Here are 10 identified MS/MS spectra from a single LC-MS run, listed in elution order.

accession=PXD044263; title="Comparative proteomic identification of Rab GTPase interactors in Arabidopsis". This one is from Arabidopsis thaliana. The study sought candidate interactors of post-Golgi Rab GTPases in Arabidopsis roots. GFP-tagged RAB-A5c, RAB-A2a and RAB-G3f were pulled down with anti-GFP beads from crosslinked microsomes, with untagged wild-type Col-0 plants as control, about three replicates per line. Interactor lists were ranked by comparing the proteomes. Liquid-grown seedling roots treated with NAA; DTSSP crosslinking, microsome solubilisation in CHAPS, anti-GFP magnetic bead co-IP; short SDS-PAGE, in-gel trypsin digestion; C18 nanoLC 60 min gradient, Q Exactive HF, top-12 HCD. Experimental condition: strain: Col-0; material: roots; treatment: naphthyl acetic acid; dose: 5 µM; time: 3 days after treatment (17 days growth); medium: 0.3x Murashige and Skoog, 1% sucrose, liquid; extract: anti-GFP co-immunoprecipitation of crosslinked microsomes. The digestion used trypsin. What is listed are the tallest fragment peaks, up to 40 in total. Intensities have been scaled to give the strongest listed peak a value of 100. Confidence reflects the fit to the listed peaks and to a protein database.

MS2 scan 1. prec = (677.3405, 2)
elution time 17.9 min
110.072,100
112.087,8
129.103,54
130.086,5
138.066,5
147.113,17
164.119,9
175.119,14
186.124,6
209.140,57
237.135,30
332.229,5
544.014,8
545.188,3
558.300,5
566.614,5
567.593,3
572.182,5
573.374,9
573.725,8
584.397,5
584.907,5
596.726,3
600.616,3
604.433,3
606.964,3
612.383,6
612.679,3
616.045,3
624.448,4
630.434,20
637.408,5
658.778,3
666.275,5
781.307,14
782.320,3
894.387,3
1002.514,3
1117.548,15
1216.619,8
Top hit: HVDENADIQGKK (prob. 99%)
Molecular formula: C56H92N18O21 | Bond coverage: 8 of 11 | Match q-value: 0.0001
Labelled peaks: 110.072 imm(H), 129.103 y1-H2O, 130.086 y1-NH3, 147.113 y1, 186.124 internal GK, 209.140 a2, 237.135 b2, 332.229 y3, 573.374 y5, 666.275 b6, 781.307 b7, 894.387 b8, 1002.514 y9, 1117.548 y10, 1216.619 y11

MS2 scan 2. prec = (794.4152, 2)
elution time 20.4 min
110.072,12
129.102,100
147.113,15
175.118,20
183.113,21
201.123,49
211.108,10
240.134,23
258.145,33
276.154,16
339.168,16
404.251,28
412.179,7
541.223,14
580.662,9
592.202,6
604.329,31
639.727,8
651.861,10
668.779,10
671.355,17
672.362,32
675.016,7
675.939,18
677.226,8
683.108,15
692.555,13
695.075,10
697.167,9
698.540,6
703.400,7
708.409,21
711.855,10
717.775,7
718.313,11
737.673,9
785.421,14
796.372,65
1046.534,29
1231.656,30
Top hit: EVQGKDEVVAEKEK (prob. 99%)
Molecular formula: C67H114N18O26 | Bond coverage: 7 of 13 | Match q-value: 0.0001
Labelled peaks: 129.102 y1-H2O, 147.113 y1, 201.123 a2, 211.108 b2-H2O, 258.145 y2-H2O, 276.154 y2, 339.168 b3-H2O, 404.251 y3, 604.329 y5, 671.355 y12-H2O++, 703.400 y6, 1046.534 y9, 1231.656 y11

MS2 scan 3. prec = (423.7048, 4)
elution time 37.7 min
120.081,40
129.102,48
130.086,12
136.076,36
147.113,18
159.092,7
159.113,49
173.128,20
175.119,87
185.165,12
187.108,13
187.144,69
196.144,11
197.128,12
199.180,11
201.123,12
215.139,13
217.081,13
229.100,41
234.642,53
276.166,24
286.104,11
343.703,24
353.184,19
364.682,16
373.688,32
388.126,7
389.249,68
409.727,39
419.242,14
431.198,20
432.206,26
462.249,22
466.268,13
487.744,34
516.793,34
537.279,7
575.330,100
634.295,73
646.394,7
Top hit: SVTDSEVLDYDHRR (prob. 99%)
Molecular formula: C70H110N22O27 | Bond coverage: 7 of 13 | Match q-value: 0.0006 | Protein: Pleckstrin homology domain-containing protein 1 (PH1, Q9ST43) | Taxon: Arabidopsis thaliana
Labelled peaks: 136.076 imm(Y), 159.113 a2, 175.119 y1, 187.108 b2, 234.642 y3++, 364.682 y5-H2O++, 373.688 y5++, 431.198 y6++, 487.744 y7++, 537.279 y8++

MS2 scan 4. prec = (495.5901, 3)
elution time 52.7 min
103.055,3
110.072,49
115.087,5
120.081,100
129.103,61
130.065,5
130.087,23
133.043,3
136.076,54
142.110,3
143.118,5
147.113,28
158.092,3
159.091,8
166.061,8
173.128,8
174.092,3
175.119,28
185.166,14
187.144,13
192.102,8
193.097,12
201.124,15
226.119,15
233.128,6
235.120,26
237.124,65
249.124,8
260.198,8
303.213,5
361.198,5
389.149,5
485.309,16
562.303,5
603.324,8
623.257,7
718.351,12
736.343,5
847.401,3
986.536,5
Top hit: TYPHC[Carbamidomethyl]LDLPQLK (prob. 90%)
Molecular formula: C67H105N17O19S | Bond coverage: 5 of 11 | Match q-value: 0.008
Labelled peaks: 110.072 imm(H), 129.103 y1-H2O, 130.087 y1-NH3, 133.043 imm(C(cam)), 136.076 imm(Y), 147.113 y1, 237.124 a2, 260.198 y2, 389.149 internal C[Carbamidomethyl]LD, 485.309 y4, 562.303 y9++, 736.343 internal PHC[Carbamidomethyl]LDL, 986.536 y8

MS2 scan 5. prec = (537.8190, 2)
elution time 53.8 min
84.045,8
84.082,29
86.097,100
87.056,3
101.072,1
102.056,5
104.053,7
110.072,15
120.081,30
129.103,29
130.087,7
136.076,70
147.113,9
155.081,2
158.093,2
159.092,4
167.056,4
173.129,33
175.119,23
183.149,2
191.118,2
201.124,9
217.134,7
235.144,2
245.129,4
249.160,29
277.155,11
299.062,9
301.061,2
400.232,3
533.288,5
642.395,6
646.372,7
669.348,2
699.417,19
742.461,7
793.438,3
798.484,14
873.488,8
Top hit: IYVGPGSILR (prob. 90%)
Molecular formula: C50H83N13O13 | Bond coverage: 4 of 9 | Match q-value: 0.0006
Labelled peaks: 86.097 imm(L/I), 136.076 imm(Y), 155.081 internal GP, 158.093 y1-NH3, 173.129 internal SI-CO, 175.119 y1, 201.124 internal SI, 249.160 a2, 277.155 b2, 642.395 y6, 699.417 y7, 798.484 y8

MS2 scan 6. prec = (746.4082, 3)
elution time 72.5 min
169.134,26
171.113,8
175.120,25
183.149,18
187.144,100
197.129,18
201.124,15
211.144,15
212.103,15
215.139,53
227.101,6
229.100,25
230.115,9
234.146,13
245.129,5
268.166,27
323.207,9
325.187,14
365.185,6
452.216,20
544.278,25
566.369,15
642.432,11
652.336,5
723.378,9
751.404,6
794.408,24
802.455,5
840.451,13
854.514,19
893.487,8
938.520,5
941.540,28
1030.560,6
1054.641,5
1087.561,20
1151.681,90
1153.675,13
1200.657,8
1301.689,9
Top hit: TLFPVAVAHTIGHVAATVSMSK (prob. 99%)
Molecular formula: C101H165N27O28S | Bond coverage: 13 of 21 | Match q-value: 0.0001
Labelled peaks: 171.113 internal VA, 187.144 a2, 197.129 b2-H2O, 201.124 internal TV, 215.139 b2, 234.146 y2, 245.129 internal FP, 268.166 internal PVA, 365.185 y3, 452.216 y4, 544.278 y11++, 652.336 y6, 723.378 y7, 794.408 y8, 840.451 y17++, 893.487 y9, 938.520 y19++, 1087.561 y11, 1200.657 y12, 1301.689 y13

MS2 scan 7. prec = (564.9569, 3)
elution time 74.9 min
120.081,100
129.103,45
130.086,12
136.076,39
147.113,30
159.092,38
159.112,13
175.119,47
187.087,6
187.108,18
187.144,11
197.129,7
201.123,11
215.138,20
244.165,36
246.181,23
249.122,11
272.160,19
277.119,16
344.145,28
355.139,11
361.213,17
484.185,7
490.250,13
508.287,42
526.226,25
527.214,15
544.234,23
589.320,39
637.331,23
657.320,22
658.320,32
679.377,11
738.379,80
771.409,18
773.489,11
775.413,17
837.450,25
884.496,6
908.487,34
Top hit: QSAEGAIQAVTEFVSR (prob. 99%)
Molecular formula: C72H117N21O26 | Bond coverage: 8 of 15 | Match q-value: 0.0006
Labelled peaks: 120.081 imm(F), 159.112 internal VS-CO, 175.119 y1, 187.108 internal VS, 201.123 internal VT, 249.122 internal EF-CO, 272.160 internal AVT, 277.119 internal EF, 508.287 y4, 526.226 b6-H2O, 527.214 b6-NH3, 544.234 b6, 637.331 y5, 657.320 b7, 738.379 y6, 837.450 y7, 908.487 y8

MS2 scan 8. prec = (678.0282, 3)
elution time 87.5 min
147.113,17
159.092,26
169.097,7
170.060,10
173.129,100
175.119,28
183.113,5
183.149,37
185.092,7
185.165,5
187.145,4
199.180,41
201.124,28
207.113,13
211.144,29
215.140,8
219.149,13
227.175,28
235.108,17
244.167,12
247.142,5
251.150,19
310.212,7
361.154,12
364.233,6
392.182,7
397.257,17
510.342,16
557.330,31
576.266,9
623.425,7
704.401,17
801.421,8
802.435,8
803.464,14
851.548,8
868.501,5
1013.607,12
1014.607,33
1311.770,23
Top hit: TVGDSFNPSIYDIILHLK (prob. 90%)
Molecular formula: C94H146N22O28 | Bond coverage: 7 of 17 | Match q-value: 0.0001
Labelled peaks: 147.113 y1, 173.129 a2, 183.113 b2-H2O, 201.124 b2, 364.233 internal ILH, 392.182 internal IYD, 397.257 y3, 510.342 y4, 576.266 internal PSIYD, 623.425 y5, 704.401 y12-H2O++, 1014.607 y8, 1311.770 y11

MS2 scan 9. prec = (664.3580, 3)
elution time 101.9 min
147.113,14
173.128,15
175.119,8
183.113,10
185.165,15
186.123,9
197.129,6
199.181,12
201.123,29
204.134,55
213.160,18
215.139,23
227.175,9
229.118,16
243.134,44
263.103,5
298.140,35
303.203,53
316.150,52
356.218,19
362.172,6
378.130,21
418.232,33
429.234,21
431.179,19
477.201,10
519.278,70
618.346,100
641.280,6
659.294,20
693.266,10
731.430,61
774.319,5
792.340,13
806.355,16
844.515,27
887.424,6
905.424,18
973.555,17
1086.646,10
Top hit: IDSLDDFVLELIVTDVGK (prob. 99%)
Molecular formula: C90H147N19O31 | Bond coverage: 15 of 17 | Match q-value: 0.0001
Labelled peaks: 147.113 y1, 185.165 internal VL-CO, 186.123 y2-H2O, 199.181 internal LI-CO, 201.123 a2, 204.134 y2, 213.160 internal VL, 215.139 internal LE-CO, 227.175 internal LI, 229.118 b2, 243.134 internal LE, 263.103 internal DF, 298.140 b3-H2O, 303.203 y3, 316.150 b3, 356.218 internal LEL, 362.172 internal DFV, 378.130 internal DDF, 418.232 y4, 429.234 b4, 431.179 internal DSLD, 477.201 internal DDFV, 519.278 y5, 618.346 y6, 641.280 b6-H2O, 659.294 b6, 731.430 y7, 806.355 b7, 844.515 y8, 887.424 b8-H2O, 905.424 b8, 973.555 y9, 1086.646 y10

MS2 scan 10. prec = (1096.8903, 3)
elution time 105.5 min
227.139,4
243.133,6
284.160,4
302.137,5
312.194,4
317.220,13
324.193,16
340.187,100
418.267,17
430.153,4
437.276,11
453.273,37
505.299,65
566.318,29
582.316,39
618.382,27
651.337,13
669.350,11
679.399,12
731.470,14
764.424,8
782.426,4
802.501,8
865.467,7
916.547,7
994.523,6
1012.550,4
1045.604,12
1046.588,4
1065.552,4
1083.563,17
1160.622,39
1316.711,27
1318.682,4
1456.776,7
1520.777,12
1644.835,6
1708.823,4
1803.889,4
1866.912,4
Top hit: [Acetyl]-ALPLELESLTEAISAGMGM[Oxidation]GVDENALISTLGK (prob. 90%) / [Acetyl]-ALPLELESLTEAISAGM[Oxidation]GMGVDENALISTLGK (prob. 10%)
Molecular formula: C141H238N34O51S2 | Bond coverage: 18 of 31 | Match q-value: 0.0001
Labelled peaks, taking the likeliest candidate: 227.139 b2, 243.133 internal LE, 302.137 internal TEA, 317.220 y3, 324.193 b3, 340.187 internal PLE, 418.267 y4, 437.276 b4, 453.273 internal LPLE, 505.299 y5, 566.318 b5, 582.316 internal PLELE, 618.382 y6, 669.350 internal PLELES, 679.399 b6, 731.470 y7, 802.501 y8, 916.547 y9, 1045.604 y10, 1160.622 y11, 1316.711 y13, 1456.776 y15-CH4SO, 1520.777 y15, 1644.835 parent++, 1708.823 y17, 1866.912 y19